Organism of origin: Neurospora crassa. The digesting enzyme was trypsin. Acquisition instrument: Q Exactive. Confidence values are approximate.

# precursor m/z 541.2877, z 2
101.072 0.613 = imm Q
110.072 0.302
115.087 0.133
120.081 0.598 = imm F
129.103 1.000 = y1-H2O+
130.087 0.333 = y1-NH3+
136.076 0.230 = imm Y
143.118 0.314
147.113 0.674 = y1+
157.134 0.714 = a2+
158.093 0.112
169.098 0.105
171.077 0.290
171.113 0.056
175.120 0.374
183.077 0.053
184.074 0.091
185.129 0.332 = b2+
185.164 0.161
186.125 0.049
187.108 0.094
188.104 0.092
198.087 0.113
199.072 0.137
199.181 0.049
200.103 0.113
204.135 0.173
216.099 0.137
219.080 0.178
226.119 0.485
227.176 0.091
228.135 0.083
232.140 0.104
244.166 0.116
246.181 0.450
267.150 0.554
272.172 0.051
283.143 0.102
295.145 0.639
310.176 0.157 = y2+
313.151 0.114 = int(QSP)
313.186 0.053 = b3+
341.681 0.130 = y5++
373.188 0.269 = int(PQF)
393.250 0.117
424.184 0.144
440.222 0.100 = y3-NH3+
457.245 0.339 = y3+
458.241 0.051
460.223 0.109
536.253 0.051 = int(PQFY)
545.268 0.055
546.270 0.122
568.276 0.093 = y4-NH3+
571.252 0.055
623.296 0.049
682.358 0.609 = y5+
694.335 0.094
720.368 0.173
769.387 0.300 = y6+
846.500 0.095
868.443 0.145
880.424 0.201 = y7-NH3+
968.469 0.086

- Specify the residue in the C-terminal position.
  Lysine, K.

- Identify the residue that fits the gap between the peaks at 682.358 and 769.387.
  With a residue mass of 87.032, serine (S) matches the gap of 87.029.

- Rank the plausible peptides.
  LAQSPQFYK
Assignment confidence: very high, 99%

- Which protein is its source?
  Aspartate--tRNA ligase, cytoplasmic (NCU00915, Q7SFD2), residues 330 to 338.

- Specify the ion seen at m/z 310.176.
  The peak at m/z 310.176 is y2+: the last 2 residues (YK), charge 1+.

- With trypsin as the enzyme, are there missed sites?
  There are none.